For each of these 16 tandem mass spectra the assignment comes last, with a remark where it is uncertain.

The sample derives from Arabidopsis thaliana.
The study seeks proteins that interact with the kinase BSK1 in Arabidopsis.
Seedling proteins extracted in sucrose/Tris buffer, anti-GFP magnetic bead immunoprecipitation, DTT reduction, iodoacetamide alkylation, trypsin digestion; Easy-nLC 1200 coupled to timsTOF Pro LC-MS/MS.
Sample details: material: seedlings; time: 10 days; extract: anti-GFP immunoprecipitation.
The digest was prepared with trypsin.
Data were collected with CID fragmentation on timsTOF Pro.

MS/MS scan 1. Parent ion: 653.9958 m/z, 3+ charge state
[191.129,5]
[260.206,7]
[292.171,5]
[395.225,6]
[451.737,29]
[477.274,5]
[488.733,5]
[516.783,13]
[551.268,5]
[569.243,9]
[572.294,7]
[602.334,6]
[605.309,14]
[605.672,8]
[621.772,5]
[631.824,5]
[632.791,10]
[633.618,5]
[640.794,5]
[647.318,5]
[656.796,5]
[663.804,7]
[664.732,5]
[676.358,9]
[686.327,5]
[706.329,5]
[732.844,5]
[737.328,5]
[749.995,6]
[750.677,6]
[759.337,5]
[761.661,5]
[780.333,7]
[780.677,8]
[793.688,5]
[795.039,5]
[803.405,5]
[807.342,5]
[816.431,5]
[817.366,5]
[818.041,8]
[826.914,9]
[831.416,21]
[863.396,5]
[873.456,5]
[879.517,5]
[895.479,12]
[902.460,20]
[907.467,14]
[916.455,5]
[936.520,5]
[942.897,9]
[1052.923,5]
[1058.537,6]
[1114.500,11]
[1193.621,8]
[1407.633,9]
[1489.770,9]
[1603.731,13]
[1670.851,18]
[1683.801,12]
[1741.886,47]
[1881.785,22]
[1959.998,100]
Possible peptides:
#1 FAAYEK(cam)KYPEEASELK (long shot)
#2 (cam)-FAAYEKKYPEEASELK (long shot)
#3 FAAYE(cam)KKYPEEASELK (long shot)
The fragments leave the site open.
Ions assigned, taking the likeliest candidate: 451.737 y8++; 676.358 y6; 826.914 y13-H2O++; 895.479 b7; 902.460 y8; 1058.537 b8; 1193.621 y10; 1489.770 y12-H2O; 1670.851 y13; 1741.886 y14; 1959.998 prec

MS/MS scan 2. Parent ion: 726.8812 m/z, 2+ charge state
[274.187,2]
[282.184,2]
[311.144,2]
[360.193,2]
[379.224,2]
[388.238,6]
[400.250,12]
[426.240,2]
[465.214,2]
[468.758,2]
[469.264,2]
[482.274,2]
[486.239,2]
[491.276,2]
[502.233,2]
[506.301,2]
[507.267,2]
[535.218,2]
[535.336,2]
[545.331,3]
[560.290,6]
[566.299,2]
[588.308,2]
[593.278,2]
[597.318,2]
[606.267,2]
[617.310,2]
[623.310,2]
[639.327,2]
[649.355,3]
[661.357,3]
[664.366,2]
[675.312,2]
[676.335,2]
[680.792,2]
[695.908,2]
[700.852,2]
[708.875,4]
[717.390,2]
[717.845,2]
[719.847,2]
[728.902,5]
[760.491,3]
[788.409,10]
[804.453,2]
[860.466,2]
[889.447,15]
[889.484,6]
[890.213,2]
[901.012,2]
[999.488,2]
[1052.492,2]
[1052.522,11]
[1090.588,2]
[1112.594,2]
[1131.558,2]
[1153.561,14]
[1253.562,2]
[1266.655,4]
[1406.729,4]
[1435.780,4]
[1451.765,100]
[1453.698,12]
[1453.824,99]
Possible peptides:
#1 GKLTYTLDGDNVR via the M+1 peak (near certain)
Chemical formula: C62H102N18O22 | Monoisotopic mass: 1450.7416 Da | Explained intensity: 45% | Bond coverage: 10 of 12 | From protein: Adenylyl-sulfate kinase 2, chloroplastic (APK2, O49196) | Location: 143-155 | Organism: Arabidopsis thaliana
Ions assigned: 274.187 y2; 282.184 b3-NH3; 388.238 y3; 400.250 b4; 486.239 y4-NH3; 560.290 y5; 639.327 b12++; 664.366 b6; 675.312 y6; 717.390 prec-H2O++; 788.409 y7; 889.447 y8; 1052.492 y9; 1153.561 y10; 1266.655 y11; 1451.765 prec

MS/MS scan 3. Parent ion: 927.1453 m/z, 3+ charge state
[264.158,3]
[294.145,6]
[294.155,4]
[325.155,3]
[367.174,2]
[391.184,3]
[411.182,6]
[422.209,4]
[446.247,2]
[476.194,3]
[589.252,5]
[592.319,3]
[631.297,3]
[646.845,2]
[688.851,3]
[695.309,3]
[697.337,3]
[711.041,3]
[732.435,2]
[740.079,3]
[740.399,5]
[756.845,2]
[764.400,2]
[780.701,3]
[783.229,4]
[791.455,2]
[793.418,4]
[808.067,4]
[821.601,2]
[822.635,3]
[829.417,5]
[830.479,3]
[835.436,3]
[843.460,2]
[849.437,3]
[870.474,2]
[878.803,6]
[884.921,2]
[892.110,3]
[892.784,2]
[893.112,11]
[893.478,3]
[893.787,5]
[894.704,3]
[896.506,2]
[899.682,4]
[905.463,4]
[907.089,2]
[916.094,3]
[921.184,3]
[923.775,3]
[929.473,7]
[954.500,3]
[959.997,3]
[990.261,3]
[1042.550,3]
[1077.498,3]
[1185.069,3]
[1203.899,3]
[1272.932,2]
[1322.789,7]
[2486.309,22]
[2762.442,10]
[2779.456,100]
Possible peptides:
#1 ASHDSAKPPGSEPILFRQPTAGLQFQ (very likely)
Chemical formula: C124H191N35O38 | Monoisotopic mass: 2778.4089 Da | Explained intensity: 44% | Bond coverage: 8 of 25 | From protein: Stromal processing peptidase, chloroplastic (SPP, Q9FIH8) | Location: 973-998 | Organism: Arabidopsis thaliana | Termini: one end was not made by the enzyme
Ions assigned: 294.145 y2; 422.209 y3; 592.319 y5; 631.297 b13++; 646.845 y11++; 697.337 b7; 764.400 y7; 843.460 y8-H2O; 959.997 b18++; 2486.309 b24; 2779.456 prec

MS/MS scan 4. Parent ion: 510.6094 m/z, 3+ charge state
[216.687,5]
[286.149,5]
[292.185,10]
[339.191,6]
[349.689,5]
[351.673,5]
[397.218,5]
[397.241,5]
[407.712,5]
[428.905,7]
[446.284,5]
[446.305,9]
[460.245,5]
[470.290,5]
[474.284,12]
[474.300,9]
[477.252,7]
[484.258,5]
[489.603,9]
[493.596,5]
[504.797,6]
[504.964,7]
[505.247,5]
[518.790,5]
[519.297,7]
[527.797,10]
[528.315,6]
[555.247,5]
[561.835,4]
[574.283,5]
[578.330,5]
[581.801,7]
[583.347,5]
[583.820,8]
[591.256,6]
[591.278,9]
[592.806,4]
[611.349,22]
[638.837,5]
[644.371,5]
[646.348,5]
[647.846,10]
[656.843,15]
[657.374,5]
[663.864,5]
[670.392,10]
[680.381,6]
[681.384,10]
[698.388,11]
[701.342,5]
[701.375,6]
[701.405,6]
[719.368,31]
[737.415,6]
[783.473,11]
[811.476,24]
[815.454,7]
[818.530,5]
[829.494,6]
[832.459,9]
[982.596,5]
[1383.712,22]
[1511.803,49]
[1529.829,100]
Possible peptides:
#1 (cam)-FRLHSIKDEEAK (toss-up)
#2 FRLH(cam)SIKDEEAK (long shot)
The fragments leave the site open.
Ions assigned, taking the likeliest candidate: 349.689 b5++; 351.673 y6-NH3++; 407.712 y7-H2O++; 446.284 a3; 460.245 y8++; 470.290 b7++; 474.284 b3; 518.790 b8-H2O++; 527.797 b8++; 583.347 a4; 591.256 y5; 611.349 b4; 647.846 b10-H2O++; 656.843 b10++; 680.381 b5-H2O; 698.388 b5; 701.342 y6-H2O; 719.368 y6; 783.473 a6; 811.476 b6; 832.459 y7; 1383.712 b11

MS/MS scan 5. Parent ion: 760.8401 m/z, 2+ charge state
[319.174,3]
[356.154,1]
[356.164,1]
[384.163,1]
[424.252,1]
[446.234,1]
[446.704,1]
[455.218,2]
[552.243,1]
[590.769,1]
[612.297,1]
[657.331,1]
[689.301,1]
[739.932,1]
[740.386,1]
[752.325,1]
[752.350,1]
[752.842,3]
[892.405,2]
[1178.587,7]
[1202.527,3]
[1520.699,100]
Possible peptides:
#1 (cam)-YYLDGRDFDGSR (long shot)
Ions assigned: 319.174 y3; 356.164 a2; 384.163 b2; 446.704 y8-NH3++; 455.218 y8++; 752.325 prec-NH3++; 892.405 y8-NH3; 1202.527 b9

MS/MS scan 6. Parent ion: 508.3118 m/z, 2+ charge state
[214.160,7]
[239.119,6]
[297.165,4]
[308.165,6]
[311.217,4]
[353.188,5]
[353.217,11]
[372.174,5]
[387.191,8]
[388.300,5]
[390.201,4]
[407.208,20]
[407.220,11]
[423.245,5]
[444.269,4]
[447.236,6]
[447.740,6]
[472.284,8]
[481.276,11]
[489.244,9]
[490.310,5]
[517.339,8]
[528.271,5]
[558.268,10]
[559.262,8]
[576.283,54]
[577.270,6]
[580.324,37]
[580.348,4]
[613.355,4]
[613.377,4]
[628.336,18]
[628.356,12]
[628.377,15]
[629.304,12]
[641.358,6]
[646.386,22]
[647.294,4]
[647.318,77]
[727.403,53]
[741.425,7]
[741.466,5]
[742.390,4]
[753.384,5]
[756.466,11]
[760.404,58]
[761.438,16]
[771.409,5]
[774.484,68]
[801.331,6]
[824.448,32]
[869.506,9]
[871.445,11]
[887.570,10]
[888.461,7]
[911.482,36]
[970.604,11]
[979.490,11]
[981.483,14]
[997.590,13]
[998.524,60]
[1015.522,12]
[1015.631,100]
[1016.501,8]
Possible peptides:
#1 (cam)-AIKEEIKK (toss-up)
Ions assigned: 214.160 a2; 388.300 y3; 517.339 y4; 628.336 b5; 628.377 y5-H2O; 646.386 y5; 741.425 b6; 756.466 y6-H2O; 774.484 y6; 887.570 y7; 1015.631 prec

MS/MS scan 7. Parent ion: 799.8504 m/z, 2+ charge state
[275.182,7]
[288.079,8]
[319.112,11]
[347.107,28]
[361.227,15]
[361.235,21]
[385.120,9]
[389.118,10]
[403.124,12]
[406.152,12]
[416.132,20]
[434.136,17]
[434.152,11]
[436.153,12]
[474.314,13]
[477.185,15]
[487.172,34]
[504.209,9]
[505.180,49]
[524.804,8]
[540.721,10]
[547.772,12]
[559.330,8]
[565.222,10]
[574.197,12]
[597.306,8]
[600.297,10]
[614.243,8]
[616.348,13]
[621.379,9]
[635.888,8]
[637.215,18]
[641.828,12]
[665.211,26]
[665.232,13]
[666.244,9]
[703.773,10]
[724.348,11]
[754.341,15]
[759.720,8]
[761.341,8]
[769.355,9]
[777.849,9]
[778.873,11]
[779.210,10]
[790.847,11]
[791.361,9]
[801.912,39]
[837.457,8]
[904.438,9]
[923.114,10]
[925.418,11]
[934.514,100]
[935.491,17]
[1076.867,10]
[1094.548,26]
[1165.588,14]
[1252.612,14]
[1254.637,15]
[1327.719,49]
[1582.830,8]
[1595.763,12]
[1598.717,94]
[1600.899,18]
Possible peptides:
#1 (cam)-C(cam)ESAC(cam)PTDFLSVR (likely)
Ions assigned: 319.112 a2; 347.107 b2; 361.227 y3; 406.152 a3; 416.132 b3-H2O; 434.136 b3; 474.314 y4; 477.185 a4; 487.172 b4-H2O; 505.180 b4; 547.772 y9++; 621.379 y5; 637.215 a5; 665.211 b5; 790.847 prec-H2O++; 791.361 prec-NH3++; 837.457 y7; 934.514 y8; 1094.548 y9; 1165.588 y10; 1252.612 y11; 1598.717 prec

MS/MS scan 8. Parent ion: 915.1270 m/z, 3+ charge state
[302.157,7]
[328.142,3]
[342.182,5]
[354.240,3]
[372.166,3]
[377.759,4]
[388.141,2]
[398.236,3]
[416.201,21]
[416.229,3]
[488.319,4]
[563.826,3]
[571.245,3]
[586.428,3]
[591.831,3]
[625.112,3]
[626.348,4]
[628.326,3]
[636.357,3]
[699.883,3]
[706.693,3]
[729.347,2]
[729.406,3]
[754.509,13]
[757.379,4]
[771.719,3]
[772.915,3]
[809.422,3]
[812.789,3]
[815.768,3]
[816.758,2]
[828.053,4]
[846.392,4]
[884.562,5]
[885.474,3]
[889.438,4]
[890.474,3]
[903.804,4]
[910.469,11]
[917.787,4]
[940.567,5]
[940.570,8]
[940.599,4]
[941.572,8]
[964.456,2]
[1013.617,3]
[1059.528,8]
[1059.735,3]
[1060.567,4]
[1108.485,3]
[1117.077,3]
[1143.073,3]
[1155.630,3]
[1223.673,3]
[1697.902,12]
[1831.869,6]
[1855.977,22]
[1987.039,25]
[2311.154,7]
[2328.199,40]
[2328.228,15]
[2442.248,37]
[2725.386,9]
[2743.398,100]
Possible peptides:
#1 MGINPIMMSAGELESGNAGEPAK(cam)LIR (toss-up)
Ions assigned: 302.157 b3; 377.759 y6++; 416.201 b4; 591.831 y11++; 626.348 y12-H2O++; 699.883 y13++; 754.509 y6; 757.379 b7; 940.567 y8; 1059.528 y20++; 1697.902 y16; 1855.977 y18; 1987.039 y19; 2311.154 y22-NH3; 2328.199 y22; 2442.248 y23; 2743.398 prec

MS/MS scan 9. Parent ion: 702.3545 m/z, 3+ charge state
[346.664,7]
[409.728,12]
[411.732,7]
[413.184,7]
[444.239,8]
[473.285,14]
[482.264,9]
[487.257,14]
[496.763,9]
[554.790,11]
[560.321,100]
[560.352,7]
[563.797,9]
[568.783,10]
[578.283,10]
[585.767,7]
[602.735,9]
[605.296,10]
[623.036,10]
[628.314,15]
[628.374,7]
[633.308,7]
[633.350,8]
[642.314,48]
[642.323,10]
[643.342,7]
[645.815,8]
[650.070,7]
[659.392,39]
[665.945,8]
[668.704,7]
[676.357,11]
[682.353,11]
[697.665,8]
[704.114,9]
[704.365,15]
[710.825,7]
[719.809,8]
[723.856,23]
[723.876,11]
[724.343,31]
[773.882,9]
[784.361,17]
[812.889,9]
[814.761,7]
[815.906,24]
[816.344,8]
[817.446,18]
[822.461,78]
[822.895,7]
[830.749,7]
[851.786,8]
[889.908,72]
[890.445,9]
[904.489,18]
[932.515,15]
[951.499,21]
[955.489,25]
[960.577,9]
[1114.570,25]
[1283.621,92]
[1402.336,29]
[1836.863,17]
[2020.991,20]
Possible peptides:
#1 TGTHHAVLSSYEYVSQGLR (very likely)
Chemical formula: C92H141N27O30 | Monoisotopic mass: 2104.0338 Da | Explained intensity: 49% | Bond coverage: 10 of 18 | Termini: one end was not made by the enzyme
Ions assigned: 411.732 y7++; 473.285 y4; 487.257 b10-H2O++; 560.321 y5; 568.783 b11-H2O++; 605.296 b6; 633.308 b12-H2O++; 642.314 b12++; 659.392 y6; 676.357 a7; 704.365 b7; 723.856 b13++; 817.446 b8; 822.461 y7; 904.489 b9; 951.499 y8; 1114.570 y9; 1283.621 b12

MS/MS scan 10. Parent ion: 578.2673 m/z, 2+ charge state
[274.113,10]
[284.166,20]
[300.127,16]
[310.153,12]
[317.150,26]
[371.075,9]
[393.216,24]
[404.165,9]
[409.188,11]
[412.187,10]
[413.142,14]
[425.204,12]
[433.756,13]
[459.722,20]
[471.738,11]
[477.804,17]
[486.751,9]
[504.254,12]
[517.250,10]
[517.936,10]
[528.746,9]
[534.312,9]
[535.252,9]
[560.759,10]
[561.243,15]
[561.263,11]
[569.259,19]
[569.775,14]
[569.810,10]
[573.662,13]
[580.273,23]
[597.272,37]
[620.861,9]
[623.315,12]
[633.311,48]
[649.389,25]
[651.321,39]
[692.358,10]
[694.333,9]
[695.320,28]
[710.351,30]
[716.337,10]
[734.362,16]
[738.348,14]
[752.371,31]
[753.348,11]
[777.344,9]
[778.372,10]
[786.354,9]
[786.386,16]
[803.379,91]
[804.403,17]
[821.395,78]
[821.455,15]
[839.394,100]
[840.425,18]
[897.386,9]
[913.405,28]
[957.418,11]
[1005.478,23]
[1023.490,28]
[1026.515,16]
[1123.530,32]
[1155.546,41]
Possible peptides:
#1 ELAEHATSPSN (near certain)
Chemical formula: C47H74N14O20 | Monoisotopic mass: 1154.5204 Da | Explained intensity: 47% | Bond coverage: 7 of 10 | Termini: one end was not made by the enzyme
Ions assigned: 300.127 y3-NH3; 310.153 internal-HAT; 317.150 y3; 409.188 internal-AEHA; 425.204 b4-H2O; 459.722 b9-H2O++; 569.259 prec-H2O++; 580.273 b5; 633.311 b6-H2O; 651.321 b6; 695.320 y7-H2O; 734.362 b7-H2O; 752.371 b7; 821.395 b8-H2O; 839.394 b8; 913.405 y9; 1005.478 b10-H2O; 1023.490 b10; 1026.515 y10; 1155.546 prec

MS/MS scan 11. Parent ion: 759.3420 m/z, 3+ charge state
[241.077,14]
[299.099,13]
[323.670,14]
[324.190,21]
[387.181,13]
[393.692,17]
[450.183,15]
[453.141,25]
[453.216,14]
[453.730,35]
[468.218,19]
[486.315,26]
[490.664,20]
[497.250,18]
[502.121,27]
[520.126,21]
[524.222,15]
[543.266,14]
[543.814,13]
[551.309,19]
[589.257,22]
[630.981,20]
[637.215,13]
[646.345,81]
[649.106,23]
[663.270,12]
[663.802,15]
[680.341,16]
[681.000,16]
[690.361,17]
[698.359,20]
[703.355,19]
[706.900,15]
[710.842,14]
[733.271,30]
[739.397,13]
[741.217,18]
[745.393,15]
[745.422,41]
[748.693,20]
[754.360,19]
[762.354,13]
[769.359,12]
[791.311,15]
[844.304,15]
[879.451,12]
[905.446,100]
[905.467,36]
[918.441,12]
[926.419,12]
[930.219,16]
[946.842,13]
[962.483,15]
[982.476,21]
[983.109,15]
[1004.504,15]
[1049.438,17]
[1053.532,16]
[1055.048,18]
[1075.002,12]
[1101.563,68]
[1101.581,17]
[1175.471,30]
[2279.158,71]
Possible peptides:
#1 C(pyrocam)C(cam)SELRQEEPVC(cam)VC(cam)PTLR (toss-up)
Ions assigned: 323.670 y5++; 450.183 b7-H2O++; 453.216 y7++; 486.315 y4; 520.126 b4; 646.345 y5; 745.393 y6; 905.446 y7; 1004.504 y8; 1101.563 y9; 1175.471 b9

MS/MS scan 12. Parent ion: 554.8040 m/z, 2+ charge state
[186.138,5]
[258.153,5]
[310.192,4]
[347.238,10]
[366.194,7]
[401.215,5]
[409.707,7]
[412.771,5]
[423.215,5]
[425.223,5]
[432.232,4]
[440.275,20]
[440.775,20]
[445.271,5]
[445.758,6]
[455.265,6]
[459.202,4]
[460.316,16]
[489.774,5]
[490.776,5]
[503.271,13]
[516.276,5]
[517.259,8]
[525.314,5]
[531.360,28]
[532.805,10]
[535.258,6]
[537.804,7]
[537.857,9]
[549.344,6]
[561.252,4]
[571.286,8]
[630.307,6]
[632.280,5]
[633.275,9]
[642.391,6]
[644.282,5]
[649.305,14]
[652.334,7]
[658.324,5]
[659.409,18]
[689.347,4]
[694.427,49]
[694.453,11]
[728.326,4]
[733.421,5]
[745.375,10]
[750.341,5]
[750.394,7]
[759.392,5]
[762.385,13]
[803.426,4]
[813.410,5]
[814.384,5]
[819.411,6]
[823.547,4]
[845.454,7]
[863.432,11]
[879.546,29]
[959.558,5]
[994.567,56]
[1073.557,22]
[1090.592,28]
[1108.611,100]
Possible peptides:
#1 NN(deam)GKYAITVK (very likely)
Chemical formula: C49H81N13O16 | Monoisotopic mass: 1107.5924 Da | Explained intensity: 54% | Bond coverage: 7 of 9 | From protein: Proline-rich extensin-like family protein (AXX17_At2g40630, A0A178VNN8) | Location: 24-33 | Organism: Arabidopsis thaliana
Ions assigned: 347.238 y3; 423.215 b8-H2O++; 432.232 b8++; 440.275 y8++; 440.775 y8++ M+1; 460.316 y4; 531.360 y5; 632.280 b6-NH3; 649.305 b6; 694.427 y6; 745.375 b7-NH3; 762.385 b7; 863.432 b8; 879.546 y8; 994.567 y9; 1108.611 prec

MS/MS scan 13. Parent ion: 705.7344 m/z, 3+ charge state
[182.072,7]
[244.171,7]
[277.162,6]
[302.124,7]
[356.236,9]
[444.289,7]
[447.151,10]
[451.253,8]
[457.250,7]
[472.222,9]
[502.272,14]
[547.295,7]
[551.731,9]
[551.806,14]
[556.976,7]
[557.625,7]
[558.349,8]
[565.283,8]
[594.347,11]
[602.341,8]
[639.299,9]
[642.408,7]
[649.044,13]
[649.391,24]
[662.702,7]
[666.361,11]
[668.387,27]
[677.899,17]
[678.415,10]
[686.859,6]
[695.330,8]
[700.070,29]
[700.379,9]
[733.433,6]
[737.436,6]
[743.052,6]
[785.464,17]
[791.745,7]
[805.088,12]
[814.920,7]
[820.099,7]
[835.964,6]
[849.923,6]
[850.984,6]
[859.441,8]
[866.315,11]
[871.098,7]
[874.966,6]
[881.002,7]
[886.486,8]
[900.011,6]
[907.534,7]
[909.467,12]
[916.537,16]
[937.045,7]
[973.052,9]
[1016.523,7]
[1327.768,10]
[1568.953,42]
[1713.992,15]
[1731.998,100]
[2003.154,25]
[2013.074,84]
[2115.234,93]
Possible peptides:
#1 LGNVYTIGKGTK(cam)PWVSLPK (long shot)
#2 LGNVYTIGK(cam)GTKPWVSLPK (long shot)
The fragments leave the site open.
Ions assigned, taking the likeliest candidate: 244.171 y2; 356.236 internal-IGKG; 444.289 y4; 547.295 b5; 649.044 y17+++; 649.391 y11++; 677.899 y12++; 700.070 prec-NH3+++; 907.534 y16-NH3++; 973.052 y17++; 1568.953 y14; 1713.992 y15-H2O; 1731.998 y15

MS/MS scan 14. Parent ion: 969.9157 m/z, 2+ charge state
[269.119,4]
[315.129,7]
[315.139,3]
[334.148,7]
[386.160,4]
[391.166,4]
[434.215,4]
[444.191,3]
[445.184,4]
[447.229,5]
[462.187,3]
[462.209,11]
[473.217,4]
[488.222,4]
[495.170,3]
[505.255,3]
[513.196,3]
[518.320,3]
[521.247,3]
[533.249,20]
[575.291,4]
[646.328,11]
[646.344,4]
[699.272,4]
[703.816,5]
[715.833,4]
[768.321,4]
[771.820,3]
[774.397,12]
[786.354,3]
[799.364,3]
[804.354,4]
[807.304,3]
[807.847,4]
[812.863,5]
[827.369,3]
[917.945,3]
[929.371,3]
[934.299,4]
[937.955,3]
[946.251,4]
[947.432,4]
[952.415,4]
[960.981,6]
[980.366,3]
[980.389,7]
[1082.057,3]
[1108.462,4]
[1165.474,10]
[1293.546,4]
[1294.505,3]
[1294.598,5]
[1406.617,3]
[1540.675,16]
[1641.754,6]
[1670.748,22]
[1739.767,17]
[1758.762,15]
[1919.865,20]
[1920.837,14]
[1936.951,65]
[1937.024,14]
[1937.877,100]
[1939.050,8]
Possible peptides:
#1 AQDFAIQGQHGSWDESY (very likely)
Chemical formula: C85H115N23O30 | Monoisotopic mass: 1937.8180 Da | Explained intensity: 30% | Bond coverage: 10 of 16 | Termini: one end was not made by the enzyme
Ions assigned: 269.119 y2; 315.129 b3; 444.191 b4-H2O; 445.184 b4-NH3; 462.209 b4; 513.196 y4; 533.249 b5; 646.328 b6; 699.272 y5; 703.816 y12++; 774.397 b7; 804.354 y14-NH3++; 812.863 y14++; 827.369 b15-NH3++; 980.389 y8; 1108.462 y9; 1165.474 y10; 1293.546 y11; 1406.617 y12; 1670.748 b15; 1739.767 b16-H2O

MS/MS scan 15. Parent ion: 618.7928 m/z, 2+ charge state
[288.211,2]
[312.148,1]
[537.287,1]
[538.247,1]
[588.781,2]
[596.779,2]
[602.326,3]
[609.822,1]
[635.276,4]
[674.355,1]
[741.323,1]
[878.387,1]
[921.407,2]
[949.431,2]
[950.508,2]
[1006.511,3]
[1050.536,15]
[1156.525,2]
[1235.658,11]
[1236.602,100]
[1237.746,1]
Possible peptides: not identified

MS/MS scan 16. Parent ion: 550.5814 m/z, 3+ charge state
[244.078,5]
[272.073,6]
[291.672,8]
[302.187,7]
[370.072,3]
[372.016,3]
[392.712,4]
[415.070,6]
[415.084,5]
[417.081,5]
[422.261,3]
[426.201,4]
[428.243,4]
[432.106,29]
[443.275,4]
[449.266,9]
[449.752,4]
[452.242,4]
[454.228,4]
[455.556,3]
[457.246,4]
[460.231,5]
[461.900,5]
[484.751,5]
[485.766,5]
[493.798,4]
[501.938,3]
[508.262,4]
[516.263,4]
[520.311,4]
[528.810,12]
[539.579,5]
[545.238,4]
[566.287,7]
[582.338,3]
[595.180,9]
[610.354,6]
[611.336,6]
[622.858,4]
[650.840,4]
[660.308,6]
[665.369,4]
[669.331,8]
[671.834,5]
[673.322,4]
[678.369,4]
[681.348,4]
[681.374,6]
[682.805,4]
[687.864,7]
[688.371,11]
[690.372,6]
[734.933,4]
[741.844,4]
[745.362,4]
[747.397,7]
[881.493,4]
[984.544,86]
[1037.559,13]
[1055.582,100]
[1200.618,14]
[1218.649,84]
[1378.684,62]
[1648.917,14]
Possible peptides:
#1 C(cam)Q(-nh3)C(cam)YASLTTHGGRR (toss-up)
Ions assigned: 244.078 a2; 272.073 b2; 291.672 y5++; 428.243 y4-NH3; 432.106 b3; 460.231 y12+++; 665.369 y6-H2O; 745.362 y13++; 984.544 y9; 1055.582 y10; 1218.649 y11; 1378.684 y12